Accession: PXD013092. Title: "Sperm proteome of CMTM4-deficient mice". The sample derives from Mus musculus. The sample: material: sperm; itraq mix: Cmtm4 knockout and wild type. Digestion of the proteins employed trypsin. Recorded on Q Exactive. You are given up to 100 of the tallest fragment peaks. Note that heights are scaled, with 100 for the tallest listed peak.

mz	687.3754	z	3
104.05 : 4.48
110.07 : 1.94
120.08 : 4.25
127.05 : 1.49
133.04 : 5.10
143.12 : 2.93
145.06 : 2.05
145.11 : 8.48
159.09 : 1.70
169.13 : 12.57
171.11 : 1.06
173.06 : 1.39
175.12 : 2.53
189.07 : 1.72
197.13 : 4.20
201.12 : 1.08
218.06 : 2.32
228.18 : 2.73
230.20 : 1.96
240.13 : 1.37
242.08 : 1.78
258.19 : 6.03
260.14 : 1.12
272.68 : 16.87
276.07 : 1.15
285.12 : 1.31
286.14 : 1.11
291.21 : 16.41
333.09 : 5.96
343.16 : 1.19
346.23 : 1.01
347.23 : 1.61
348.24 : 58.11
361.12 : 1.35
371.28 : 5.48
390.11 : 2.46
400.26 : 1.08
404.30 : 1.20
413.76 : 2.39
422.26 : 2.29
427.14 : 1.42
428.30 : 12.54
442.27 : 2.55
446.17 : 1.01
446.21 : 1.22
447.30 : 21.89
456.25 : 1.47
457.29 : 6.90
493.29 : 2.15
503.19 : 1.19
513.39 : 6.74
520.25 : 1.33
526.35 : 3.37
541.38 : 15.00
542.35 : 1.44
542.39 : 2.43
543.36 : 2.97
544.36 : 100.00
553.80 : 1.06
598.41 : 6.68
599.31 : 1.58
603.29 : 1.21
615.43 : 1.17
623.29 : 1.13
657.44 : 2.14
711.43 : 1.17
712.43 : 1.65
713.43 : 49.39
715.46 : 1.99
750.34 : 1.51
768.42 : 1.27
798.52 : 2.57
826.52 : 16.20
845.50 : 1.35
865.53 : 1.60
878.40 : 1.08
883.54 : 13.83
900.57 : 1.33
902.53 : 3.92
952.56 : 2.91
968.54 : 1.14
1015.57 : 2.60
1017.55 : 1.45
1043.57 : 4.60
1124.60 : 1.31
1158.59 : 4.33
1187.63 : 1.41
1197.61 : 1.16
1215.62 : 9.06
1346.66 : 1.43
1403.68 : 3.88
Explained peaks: y1+ at 291.21, y2+ at 348.24, y3+ at 447.30, y4+ at 544.36, y4++ at 272.68, y5+ at 657.44, y7+ at 845.50, y8+ at 902.53, y9+ at 1017.55, b1+ at 258.19, b2+ at 371.28, b3+ at 428.30, b4+ at 541.38, b5+ at 598.41, b6+ at 713.43, b7+ at 826.52, b8+ at 883.54, b9+ at 1043.57, b10+ at 1158.59, b11+ at 1215.62, b12+ at 1346.66, b13+ at 1403.68, y4-H2O+ at 526.35, b8-H2O+ at 865.53, b11-H2O+ at 1197.61, a1+ at 230.20, a4+ at 513.39, a7+ at 798.52, a9+ at 1015.57, a11+ at 1187.63, internal LG-CO at 143.12, internal GD-CO at 145.06, internal PV-CO at 169.13, internal LG at 171.11, internal GD at 173.06, internal GM at 189.07, internal PV at 197.13, internal GC[+57.0215] at 218.06, internal C[+57.0215]N[+0.9840] at 276.07, internal LGD at 286.14, internal GC[+57.0215]N[+0.9840] at 333.09, internal GLGD at 343.16, internal N[+0.9840]GMG at 361.12, internal GC[+57.0215]N[+0.9840]G at 390.11, internal DLGC[+57.0215] at 446.17, immonium M at 104.05, immonium C(cam) at 133.04, cleaved tag at 145.11
Proposed peptides: {"[+144.1021]-ILGLGDLGC[+57.0215]N[+0.9840]GMGIPVGK[+144.1021]": "almost certain, 99%"}
Formula: C84[13C]6H154N22[15N]2O26S2
Monoisotopic mass: 2059.1050 Da
Error: -0.3 ppm
Explained intensity: 85%
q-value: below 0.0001
From protein: NADP-dependent malic enzyme (Me1, P06801)
Location: 156-173
Organism: Mus musculus